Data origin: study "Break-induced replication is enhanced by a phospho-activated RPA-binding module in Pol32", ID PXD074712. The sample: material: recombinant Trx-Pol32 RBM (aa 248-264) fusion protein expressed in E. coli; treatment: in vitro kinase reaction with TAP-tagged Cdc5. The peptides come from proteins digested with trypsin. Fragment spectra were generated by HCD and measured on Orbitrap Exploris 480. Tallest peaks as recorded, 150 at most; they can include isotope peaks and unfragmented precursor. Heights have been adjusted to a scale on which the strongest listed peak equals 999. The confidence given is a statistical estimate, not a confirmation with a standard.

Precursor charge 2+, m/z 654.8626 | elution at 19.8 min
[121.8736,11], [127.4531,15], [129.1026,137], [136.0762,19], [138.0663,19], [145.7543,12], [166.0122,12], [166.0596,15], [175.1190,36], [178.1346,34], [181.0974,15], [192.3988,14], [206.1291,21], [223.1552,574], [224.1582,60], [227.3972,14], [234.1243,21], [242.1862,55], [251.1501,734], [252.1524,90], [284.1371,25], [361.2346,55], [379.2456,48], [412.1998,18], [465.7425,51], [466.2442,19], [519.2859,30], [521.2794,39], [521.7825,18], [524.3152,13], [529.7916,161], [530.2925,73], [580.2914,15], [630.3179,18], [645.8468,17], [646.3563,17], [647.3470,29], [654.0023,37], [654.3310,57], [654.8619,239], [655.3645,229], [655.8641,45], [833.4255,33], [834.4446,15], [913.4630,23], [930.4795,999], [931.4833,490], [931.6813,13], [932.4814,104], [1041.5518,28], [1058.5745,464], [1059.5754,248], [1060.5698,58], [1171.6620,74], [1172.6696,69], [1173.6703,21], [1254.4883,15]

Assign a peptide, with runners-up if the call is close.
HLKPWQSVGTR
Match confidence: 99%

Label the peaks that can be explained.
175.1190: y1
223.1552: a2
224.1582: a2 M+1
242.1862: LK internal
251.1501: b2
252.1524: b2 M+1
284.1371: PW internal
361.2346: b3-H2O
379.2456: b3
412.1998: PWQ internal
465.7425: y8²⁺
466.2442: y8²⁺ M+1
519.2859: y5
521.2794: y9-NH3²⁺
521.7825: y9-NH3²⁺ M+1
529.7916: y9²⁺
530.2925: y9²⁺ M+1
630.3179: y6-NH3
647.3470: y6
654.8619: p²⁺
655.3645: p²⁺ M+1
655.8641: p²⁺ M+2
833.4255: y7
930.4795: y8
931.4833: y8 M+1
932.4814: y8 M+2
1041.5518: y9-NH3
1058.5745: y9
1059.5754: y9 M+1
1060.5698: y9 M+2
1171.6620: y10
1172.6696: y10 M+1
1173.6703: y10 M+2

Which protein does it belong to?
Fe(3+) dicitrate-binding periplasmic protein FecB (fecB, P15028, Escherichia coli), residues 77 to 87.

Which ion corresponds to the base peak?
The annotation at m/z 930.4795 is y8, which stands for the last 8 residues (PWQSVGTR), charge 1+.